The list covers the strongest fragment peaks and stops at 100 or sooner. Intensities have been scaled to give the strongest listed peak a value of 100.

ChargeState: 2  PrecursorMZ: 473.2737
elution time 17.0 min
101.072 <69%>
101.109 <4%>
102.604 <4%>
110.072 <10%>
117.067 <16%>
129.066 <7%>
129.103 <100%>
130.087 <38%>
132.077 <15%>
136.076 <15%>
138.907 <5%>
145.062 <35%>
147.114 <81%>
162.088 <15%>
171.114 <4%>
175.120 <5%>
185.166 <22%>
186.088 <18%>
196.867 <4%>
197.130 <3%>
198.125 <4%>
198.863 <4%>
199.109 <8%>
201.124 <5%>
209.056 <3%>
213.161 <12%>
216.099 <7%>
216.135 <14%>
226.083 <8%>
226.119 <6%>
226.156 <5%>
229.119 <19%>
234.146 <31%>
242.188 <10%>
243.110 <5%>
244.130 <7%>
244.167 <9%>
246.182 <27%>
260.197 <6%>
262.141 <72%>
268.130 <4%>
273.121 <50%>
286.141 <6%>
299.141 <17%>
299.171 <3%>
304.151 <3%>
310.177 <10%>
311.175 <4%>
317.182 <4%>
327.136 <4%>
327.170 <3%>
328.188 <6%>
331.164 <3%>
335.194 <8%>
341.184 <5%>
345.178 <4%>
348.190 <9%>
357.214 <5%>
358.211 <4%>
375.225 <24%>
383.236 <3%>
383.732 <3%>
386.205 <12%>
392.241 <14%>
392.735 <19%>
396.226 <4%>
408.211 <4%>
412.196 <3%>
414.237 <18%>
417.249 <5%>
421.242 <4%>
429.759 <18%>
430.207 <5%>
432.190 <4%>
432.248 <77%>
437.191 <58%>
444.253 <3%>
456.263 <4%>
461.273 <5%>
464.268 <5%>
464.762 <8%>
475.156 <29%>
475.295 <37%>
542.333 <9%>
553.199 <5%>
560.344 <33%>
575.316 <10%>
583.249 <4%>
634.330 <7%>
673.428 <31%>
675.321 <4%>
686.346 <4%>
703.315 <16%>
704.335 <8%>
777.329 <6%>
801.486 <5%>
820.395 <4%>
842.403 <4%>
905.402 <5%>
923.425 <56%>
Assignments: 147.114 = y(1); 234.146 = y(2); 335.194 = y(3); 432.248 = y(4); 560.344 = y(5); 673.428 = y(6); 801.486 = y(7); 429.759 = y(8)^2; 145.062 = b(2); 273.121 = b(3); 386.205 = b(4); 129.103 = y(1)-18; 130.087 = y(1)-17; 216.135 = y(2)-18; 317.182 = y(3)-18; 414.237 = y(4)-18; 542.333 = y(5)-18; 392.241 = y(7)-18^2; 392.735 = y(7)-17^2; 421.242 = y(8)-17^2; 348.190 = b(7)-17^2; 117.067 = a(2); 358.211 = a(4); 464.268 = precursor-18^2; 464.762 = precursor-17^2; 268.130 = PTS-18 internal; 286.141 = PTS internal; 299.171 = GQL internal; 101.072 = Imm-Q; 101.109 = Imm-K
Best match: SGQLKPTSK [very strong]
Elemental formula: C40H72N12O14
Precursor mass error: +4.0 ppm
Cleavages seen: 8 of 8
From protein: acetyl-CoA C-acyltransferase (POT1, A0A1D8PRL6)
Position in protein: 8-16
Precursor neutral mass: 944.533 Da
Specificity: one end was not made by the enzyme
Order not shown by the fragments: none

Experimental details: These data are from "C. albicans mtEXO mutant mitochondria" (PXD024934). Taxon: Candida albicans. Experimental condition: material: isolated mitochondria; extract: FASP trypsin digest. Cleaved with trypsin. These are HCD spectra acquired on LTQ Orbitrap Elite.